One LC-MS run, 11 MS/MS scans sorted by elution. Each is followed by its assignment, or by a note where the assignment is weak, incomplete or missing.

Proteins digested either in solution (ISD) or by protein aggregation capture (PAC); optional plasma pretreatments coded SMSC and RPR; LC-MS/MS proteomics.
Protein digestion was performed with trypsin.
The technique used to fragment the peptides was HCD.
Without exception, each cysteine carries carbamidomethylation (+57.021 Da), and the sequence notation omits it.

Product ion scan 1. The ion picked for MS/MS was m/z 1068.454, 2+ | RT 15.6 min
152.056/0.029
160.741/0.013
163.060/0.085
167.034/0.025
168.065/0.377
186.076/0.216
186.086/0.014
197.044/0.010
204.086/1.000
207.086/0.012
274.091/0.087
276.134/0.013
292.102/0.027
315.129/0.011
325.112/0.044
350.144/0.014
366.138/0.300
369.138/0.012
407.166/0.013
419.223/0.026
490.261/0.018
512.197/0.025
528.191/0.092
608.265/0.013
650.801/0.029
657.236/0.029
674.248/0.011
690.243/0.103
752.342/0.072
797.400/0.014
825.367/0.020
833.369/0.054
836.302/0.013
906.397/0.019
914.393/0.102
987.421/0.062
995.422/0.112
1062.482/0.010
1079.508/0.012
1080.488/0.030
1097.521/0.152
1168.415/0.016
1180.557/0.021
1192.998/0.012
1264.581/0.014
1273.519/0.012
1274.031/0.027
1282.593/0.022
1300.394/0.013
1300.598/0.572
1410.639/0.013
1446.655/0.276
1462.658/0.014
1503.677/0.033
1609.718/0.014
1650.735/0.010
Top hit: ASSSFQANGTK with an N-glycan of about 1038 Da, composition not settled
Probability correct: 90%
Ions assigned: 168.065 = oxonium HexNAc-2H2O; 186.076 = oxonium HexNAc-H2O; 186.086 = internal AN; 204.086 = oxonium HexNAc; 276.134 = internal FQ; 315.129 = b4-H2O; 366.138 = oxonium HexHexNAc; 419.223 = y4; 490.261 = y5; 512.197 = oxonium HexHexNAcFuc; 528.191 = oxonium Hex2HexNAc; 608.265 = b6; 650.801 = Y1++; 752.342 = Y2++; 825.367 = Y2+Fuc++; 833.369 = Y3++; 914.393 = Y4++; 995.422 = Y5++; 1097.521 = Y0; 1300.598 = Y1; 1446.655 = Y1+Fuc; 1503.677 = Y2

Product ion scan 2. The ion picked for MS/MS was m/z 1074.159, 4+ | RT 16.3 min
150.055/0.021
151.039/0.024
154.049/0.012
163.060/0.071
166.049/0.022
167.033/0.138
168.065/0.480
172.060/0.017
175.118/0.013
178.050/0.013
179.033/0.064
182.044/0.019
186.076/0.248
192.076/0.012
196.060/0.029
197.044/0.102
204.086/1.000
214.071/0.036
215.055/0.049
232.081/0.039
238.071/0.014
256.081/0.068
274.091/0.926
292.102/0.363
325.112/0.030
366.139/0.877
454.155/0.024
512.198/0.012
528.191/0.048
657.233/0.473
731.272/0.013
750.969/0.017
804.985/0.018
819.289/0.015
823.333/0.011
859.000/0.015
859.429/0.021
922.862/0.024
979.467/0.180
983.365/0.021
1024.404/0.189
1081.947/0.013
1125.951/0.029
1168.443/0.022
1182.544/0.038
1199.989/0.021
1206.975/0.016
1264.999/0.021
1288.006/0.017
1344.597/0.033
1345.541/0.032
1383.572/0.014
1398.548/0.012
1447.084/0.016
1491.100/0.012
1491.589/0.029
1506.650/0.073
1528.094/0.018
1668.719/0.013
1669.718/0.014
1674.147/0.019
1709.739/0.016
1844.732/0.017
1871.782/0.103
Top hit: FANNTEGQCGTCTNDR, glycosylated (about 2449 Da of glycan, composition uncertain)
Probability correct: 90%
Ions assigned: 168.065 = oxonium HexNAc-2H2O; 175.118 = y1; 186.076 = oxonium HexNAc-H2O; 204.086 = oxonium HexNAc; 274.091 = oxonium NeuAc-H2O; 292.102 = oxonium NeuAc; 366.139 = oxonium HexHexNAc; 528.191 = oxonium Hex2HexNAc; 657.233 = oxonium HexHexNAcNeuAc; 750.969 = Y2+++; 804.985 = Y3+++; 823.333 = y7; 859.000 = Y4+++; 922.862 = Y0++; 983.365 = y8; 1024.404 = Y1++; 1125.951 = Y2++; 1168.443 = y10; 1206.975 = Y3++; 1288.006 = Y4++; 1844.732 = Y0

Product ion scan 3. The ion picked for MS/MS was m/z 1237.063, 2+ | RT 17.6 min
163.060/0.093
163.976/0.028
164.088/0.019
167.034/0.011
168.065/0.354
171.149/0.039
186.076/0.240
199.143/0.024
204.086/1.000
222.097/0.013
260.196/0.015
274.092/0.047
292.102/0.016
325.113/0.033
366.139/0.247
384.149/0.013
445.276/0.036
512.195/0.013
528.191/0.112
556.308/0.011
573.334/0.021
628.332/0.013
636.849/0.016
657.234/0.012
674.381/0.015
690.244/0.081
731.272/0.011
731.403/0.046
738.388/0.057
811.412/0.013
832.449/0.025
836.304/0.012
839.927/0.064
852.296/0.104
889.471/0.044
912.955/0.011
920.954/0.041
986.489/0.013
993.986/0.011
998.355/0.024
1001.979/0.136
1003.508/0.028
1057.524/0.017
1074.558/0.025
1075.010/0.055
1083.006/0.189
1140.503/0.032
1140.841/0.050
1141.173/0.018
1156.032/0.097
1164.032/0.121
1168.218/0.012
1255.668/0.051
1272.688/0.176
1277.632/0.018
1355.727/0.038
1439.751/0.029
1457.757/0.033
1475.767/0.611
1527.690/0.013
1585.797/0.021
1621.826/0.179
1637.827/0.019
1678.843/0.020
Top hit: VVANGTGTQGQLK carrying about 1200 Da of N-glycan of unsettled composition
Probability correct: 90%
Ions assigned: 168.065 = oxonium HexNAc-2H2O; 171.149 = a2; 186.076 = oxonium HexNAc-H2O; 199.143 = b2; 204.086 = oxonium HexNAc; 260.196 = y2; 366.139 = oxonium HexHexNAc; 445.276 = y4; 512.195 = oxonium HexHexNAcFuc; 528.191 = oxonium Hex2HexNAc; 556.308 = y5-NH3; 573.334 = y5; 636.849 = Y0++; 674.381 = y6; 731.403 = y7; 738.388 = Y1++; 811.412 = Y1+Fuc++; 832.449 = y8; 839.927 = Y2++; 889.471 = y9; 912.955 = Y2+Fuc++; 920.954 = Y3++; 986.489 = y10-NH3; 1001.979 = Y4++; 1003.508 = y10; 1057.524 = y11-NH3; 1074.558 = y11; 1083.006 = Y5++; 1272.688 = Y0; 1475.767 = Y1; 1621.826 = Y1+Fuc; 1678.843 = Y2

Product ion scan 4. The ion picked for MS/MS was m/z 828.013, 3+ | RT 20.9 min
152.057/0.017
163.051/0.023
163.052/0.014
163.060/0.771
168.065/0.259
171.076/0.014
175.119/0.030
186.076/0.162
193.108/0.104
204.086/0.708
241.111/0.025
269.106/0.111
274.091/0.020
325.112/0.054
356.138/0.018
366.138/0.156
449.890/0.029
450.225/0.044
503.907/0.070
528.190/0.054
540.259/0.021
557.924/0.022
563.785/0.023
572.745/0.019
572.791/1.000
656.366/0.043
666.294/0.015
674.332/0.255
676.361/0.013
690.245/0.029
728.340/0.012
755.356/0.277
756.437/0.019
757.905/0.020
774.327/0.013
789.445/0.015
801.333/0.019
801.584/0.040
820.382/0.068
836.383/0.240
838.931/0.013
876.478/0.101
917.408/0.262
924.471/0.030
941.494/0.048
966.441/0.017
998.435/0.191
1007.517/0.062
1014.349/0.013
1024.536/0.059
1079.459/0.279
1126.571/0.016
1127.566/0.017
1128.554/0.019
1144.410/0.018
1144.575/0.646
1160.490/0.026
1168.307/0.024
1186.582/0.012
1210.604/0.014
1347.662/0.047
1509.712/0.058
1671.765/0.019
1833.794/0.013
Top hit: HMSLALN[+1540.5285]R
Probability correct: 90%
Monoisotopic mass: 2481.0198 Da
Ions assigned: 168.065 = oxonium HexNAc-2H2O; 175.119 = y1; 186.076 = oxonium HexNAc-H2O; 204.086 = oxonium HexNAc; 241.111 = a2; 269.106 = b2; 356.138 = b3; 366.138 = oxonium HexHexNAc; 449.890 = Y2+++; 450.225 = Y2+++ isotope; 503.907 = Y3+++; 528.190 = oxonium Hex2HexNAc; 540.259 = b5; 557.924 = Y4+++; 572.791 = Y1++; 656.366 = y6-NH3; 674.332 = Y2++; 755.356 = Y3++; 836.383 = Y4++; 917.408 = Y5++; 941.494 = Y0; 1144.575 = Y1; 1347.662 = Y2; 1509.712 = Y3; 1671.765 = Y4; 1833.794 = Y5

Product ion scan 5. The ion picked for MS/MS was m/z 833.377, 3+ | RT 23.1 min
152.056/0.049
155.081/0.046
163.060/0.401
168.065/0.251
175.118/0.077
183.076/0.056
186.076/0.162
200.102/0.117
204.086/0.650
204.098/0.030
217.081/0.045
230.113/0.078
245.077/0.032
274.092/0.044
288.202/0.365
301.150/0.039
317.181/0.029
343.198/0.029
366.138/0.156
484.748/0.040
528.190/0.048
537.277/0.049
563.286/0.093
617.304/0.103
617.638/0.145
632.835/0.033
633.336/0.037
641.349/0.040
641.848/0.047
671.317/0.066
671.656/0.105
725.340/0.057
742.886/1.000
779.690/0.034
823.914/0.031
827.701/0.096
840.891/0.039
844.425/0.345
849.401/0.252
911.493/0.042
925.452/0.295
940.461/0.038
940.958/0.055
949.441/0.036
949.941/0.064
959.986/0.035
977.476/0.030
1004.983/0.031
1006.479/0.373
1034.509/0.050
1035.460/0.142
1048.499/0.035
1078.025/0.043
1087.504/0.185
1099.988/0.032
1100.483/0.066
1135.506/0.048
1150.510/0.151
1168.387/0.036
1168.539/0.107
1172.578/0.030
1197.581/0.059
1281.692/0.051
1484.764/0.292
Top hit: ITVHGN[+1216.4229]GSLDIR
Probability correct: 90%
Monoisotopic mass: 2497.1066 Da
Ions assigned: 168.065 = oxonium HexNAc-2H2O; 175.118 = y1; 186.076 = oxonium HexNAc-H2O; 204.086 = oxonium HexNAc; 288.202 = y2; 366.138 = oxonium HexHexNAc; 484.748 = y9++; 528.190 = oxonium Hex2HexNAc; 563.286 = Y2+++; 617.304 = Y3+++; 617.638 = Y3+++ isotope; 641.349 = Y0++; 641.848 = Y0++ isotope; 671.317 = Y4+++; 671.656 = Y4+++ isotope; 725.340 = Y5+++; 742.886 = Y1++; 844.425 = Y2++; 925.452 = Y3++; 977.476 = b10-NH3; 1006.479 = Y4++; 1087.504 = Y5++; 1281.692 = Y0; 1484.764 = Y1

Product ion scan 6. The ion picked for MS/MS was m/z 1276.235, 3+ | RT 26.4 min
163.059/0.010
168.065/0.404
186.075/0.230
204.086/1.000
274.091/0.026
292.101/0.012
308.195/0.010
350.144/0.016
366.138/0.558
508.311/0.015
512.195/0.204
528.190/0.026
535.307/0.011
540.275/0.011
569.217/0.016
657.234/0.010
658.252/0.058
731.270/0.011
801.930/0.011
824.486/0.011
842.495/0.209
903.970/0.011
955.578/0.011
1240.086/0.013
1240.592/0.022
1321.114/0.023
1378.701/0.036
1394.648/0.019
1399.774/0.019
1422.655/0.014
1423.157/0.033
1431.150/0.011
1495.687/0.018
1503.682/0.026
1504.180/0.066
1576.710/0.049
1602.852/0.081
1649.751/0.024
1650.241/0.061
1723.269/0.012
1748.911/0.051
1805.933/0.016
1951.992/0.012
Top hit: ASNATLPPITVTSK carrying about 2426 Da of N-glycan of unsettled composition, taking the precursor as the M+1 isotope peak
Probability correct: 90%
Ions assigned: 168.065 = oxonium HexNAc-2H2O; 186.075 = oxonium HexNAc-H2O; 204.086 = oxonium HexNAc; 308.195 = internal LPP; 366.138 = oxonium HexHexNAc; 508.311 = internal PPITV; 512.195 = oxonium HexHexNAcFuc; 528.190 = oxonium Hex2HexNAc; 535.307 = y5; 540.275 = b6-H2O; 801.930 = Y1++; 824.486 = y8-H2O; 842.495 = y8; 955.578 = y9; 1399.774 = Y0; 1602.852 = Y1; 1748.911 = Y1+Fuc; 1805.933 = Y2; 1951.992 = Y2+Fuc

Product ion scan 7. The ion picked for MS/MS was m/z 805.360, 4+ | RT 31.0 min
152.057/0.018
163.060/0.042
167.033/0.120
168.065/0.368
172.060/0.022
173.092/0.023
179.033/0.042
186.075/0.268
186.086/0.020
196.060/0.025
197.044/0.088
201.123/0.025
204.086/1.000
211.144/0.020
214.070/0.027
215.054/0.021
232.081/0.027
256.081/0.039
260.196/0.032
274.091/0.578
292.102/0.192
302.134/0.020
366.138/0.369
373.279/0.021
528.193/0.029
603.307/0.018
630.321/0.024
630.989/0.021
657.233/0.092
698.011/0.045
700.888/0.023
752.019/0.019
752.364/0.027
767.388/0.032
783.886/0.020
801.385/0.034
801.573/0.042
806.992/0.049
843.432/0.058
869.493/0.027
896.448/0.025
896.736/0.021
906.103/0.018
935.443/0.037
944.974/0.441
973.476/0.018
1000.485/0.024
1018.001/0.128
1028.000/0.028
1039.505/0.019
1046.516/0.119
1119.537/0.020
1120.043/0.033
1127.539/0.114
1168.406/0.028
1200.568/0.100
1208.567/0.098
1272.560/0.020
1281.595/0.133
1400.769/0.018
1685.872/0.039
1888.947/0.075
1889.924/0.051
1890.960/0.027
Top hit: YN[+1532.5499]TSTLHHDIMLLK
Probability correct: 90%
Monoisotopic mass: 3217.4106 Da
Ions assigned: 168.065 = oxonium HexNAc-2H2O; 186.075 = oxonium HexNAc-H2O; 204.086 = oxonium HexNAc; 260.196 = y2; 274.091 = oxonium NeuAc-H2O; 292.102 = oxonium NeuAc; 366.138 = oxonium HexHexNAc; 373.279 = y3; 528.193 = oxonium Hex2HexNAc; 630.321 = Y1+++; 657.233 = oxonium HexHexNAcNeuAc; 698.011 = Y2+++; 752.019 = Y3+++; 843.432 = Y0++; 869.493 = y7; 944.974 = Y1++; 1018.001 = Y1+Fuc++; 1046.516 = Y2++; 1119.537 = Y2+Fuc++; 1120.043 = Y2+Fuc++ isotope; 1127.539 = Y3++; 1208.567 = Y4++; 1685.872 = Y0; 1888.947 = Y1

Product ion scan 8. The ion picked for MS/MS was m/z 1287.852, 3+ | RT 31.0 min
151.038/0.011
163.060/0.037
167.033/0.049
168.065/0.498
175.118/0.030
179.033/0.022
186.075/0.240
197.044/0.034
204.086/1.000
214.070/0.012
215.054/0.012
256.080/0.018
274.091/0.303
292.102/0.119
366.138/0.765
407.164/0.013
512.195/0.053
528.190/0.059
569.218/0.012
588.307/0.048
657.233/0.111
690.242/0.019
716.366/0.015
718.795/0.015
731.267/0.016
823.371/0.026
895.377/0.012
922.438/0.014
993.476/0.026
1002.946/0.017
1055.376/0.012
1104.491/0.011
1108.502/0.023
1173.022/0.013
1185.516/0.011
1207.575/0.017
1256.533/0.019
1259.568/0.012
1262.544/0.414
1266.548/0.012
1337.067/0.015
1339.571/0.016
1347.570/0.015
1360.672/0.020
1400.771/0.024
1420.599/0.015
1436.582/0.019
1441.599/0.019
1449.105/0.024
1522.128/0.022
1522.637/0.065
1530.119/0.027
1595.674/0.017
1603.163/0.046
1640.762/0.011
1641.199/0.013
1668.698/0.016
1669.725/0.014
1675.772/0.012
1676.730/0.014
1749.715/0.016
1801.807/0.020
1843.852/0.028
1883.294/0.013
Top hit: unknown

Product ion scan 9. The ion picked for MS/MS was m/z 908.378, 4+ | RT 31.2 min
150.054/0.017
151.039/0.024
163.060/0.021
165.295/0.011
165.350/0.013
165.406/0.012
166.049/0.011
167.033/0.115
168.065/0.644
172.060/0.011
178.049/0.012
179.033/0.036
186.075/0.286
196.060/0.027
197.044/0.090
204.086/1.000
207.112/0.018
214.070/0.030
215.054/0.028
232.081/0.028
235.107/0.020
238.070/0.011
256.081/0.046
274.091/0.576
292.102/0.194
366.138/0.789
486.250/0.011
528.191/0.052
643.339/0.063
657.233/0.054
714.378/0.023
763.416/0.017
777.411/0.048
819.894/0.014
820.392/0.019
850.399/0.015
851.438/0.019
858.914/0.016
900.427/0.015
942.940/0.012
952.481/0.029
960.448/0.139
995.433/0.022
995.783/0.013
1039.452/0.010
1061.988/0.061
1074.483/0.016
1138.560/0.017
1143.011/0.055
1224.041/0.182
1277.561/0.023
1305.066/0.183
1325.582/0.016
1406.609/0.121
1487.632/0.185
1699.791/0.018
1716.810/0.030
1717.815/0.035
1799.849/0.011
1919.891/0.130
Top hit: SFMVN[+1913.6770]WTHAPGNVEK
Probability correct: 90%
Monoisotopic mass: 3629.4860 Da
Ions assigned: 168.065 = oxonium HexNAc-2H2O; 186.075 = oxonium HexNAc-H2O; 204.086 = oxonium HexNAc; 207.112 = a2; 235.107 = b2; 274.091 = oxonium NeuAc-H2O; 292.102 = oxonium NeuAc; 366.138 = oxonium HexHexNAc; 528.191 = oxonium Hex2HexNAc; 643.339 = y6; 657.233 = oxonium HexHexNAcNeuAc; 714.378 = y7; 851.438 = y8; 858.914 = Y0++; 952.481 = y9; 960.448 = Y1++; 1061.988 = Y2++; 1074.483 = b9; 1138.560 = y10; 1143.011 = Y3++; 1224.041 = Y4++; 1305.066 = Y5++; 1716.810 = Y0; 1717.815 = Y0 isotope; 1919.891 = Y1

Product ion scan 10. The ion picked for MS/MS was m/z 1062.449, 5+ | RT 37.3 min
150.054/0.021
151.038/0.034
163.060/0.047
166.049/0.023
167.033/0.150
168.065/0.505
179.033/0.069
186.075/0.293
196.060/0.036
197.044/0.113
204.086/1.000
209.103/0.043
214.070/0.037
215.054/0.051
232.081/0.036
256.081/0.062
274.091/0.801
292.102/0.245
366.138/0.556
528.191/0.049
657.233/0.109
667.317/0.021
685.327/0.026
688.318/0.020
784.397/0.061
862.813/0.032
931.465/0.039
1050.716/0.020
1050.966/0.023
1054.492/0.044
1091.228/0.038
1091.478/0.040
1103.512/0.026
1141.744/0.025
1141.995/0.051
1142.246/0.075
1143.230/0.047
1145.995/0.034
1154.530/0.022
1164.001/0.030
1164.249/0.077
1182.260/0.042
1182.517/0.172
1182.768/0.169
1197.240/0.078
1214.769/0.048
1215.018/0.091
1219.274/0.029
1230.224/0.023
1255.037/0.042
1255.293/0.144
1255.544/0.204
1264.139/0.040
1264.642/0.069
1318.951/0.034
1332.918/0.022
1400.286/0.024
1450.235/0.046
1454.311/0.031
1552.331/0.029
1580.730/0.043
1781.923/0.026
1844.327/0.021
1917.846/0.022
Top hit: HAELSFVFLTDGVTGN[+2350.8304]DSLHESAHSMR
Probability correct: 90%
Monoisotopic mass: 5307.2077 Da
Ions assigned: 168.065 = oxonium HexNAc-2H2O; 186.075 = oxonium HexNAc-H2O; 204.086 = oxonium HexNAc; 209.103 = b2; 274.091 = oxonium NeuAc-H2O; 292.102 = oxonium NeuAc; 366.138 = oxonium HexHexNAc; 528.191 = oxonium Hex2HexNAc; 657.233 = oxonium HexHexNAcNeuAc; 667.317 = b6-H2O; 685.327 = b6; 688.318 = y6; 784.397 = b7; 931.465 = b8; 1154.530 = y10; 1580.730 = Y1++; 1844.327 = Y4++

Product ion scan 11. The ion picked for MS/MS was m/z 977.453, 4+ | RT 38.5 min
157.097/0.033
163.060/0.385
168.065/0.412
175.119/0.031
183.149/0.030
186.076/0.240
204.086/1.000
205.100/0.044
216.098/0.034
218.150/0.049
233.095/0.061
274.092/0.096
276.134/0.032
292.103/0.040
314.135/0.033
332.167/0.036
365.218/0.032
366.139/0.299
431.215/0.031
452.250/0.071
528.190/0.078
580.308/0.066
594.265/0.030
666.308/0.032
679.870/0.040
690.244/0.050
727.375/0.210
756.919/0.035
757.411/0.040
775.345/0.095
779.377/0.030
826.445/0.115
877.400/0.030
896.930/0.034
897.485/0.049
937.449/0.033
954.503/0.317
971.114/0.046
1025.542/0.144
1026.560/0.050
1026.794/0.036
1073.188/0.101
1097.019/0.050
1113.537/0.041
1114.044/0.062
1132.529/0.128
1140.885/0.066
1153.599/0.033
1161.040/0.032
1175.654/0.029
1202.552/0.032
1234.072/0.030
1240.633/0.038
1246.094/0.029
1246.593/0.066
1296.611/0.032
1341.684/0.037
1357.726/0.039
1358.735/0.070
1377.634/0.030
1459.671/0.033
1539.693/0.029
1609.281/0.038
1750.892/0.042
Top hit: GHHVSQEPWNSSITLTSQAGAVFQSFAK plus an N-glycan near 892 Da; its composition is open
Probability correct: 90%
Ions assigned: 168.065 = oxonium HexNAc-2H2O; 186.076 = oxonium HexNAc-H2O; 204.086 = oxonium HexNAc; 216.098 = internal SQ; 218.150 = y2; 276.134 = internal FQ; 314.135 = b3-H2O; 365.218 = y3; 366.139 = oxonium HexHexNAc; 431.215 = b4; 452.250 = y4; 528.190 = oxonium Hex2HexNAc; 580.308 = y5; 727.375 = y6; 775.345 = b7; 826.445 = y7; 897.485 = y8; 954.503 = y9; 1025.542 = y10; 1073.188 = Y1+++; 1140.885 = Y2+++; 1153.599 = y11; 1240.633 = y12; 1341.684 = y13; 1459.671 = b13; 1609.281 = Y1++